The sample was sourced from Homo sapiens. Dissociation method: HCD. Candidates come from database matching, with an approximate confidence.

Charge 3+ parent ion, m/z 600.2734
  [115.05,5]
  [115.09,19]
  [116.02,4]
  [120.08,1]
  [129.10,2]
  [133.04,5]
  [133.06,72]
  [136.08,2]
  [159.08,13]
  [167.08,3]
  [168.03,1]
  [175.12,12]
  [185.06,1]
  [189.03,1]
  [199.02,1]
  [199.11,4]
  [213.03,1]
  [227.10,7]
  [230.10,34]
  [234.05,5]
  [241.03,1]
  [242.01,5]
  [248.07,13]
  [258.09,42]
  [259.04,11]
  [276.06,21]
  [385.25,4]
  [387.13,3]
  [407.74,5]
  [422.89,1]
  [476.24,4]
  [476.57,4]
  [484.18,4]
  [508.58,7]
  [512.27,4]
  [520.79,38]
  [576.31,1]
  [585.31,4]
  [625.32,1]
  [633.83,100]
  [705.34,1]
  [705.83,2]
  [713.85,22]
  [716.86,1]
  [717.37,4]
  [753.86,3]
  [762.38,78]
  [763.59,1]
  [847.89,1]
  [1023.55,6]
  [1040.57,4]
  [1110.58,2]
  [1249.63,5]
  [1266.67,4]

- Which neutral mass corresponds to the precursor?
  1797.798 Da, calculated as (m/z − 1.00728) × 3.

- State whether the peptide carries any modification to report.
  Modified: yes (carbamidomethylation on C2, carbamidomethylation on C4 and carbamidomethylation on C10).

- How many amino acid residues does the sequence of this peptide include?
  Number of residues: 14.

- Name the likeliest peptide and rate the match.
  DC[+57.0215]PC[+57.0215]PEPELC[+57.0215]RPIR
Confidence in the match: almost certain, 99%

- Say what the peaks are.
  133.04: C(cam) immonium
175.12: y1
199.11: int(PE-28)
227.10: int(PE)
230.10: int(C[+57.0215]P-28)
248.07: a2
258.09: int(C[+57.0215]P)
276.06: b2
385.25: y3
387.13: int(C[+57.0215]PE)
407.74: y6(2+)
476.24: y11(3+)
476.57: y11(3+) M+1
484.18: int(PC[+57.0215]PE)
508.58: y12(3+)
512.27: y8-17(2+)
520.79: y8(2+)
585.31: y9(2+)
625.32: y10-17(2+)
633.83: y10(2+)
713.85: y11(2+)
753.86: y12-17(2+)
762.38: y12(2+)
1023.55: y8-17
1040.57: y8
1249.63: y10-17
1266.67: y10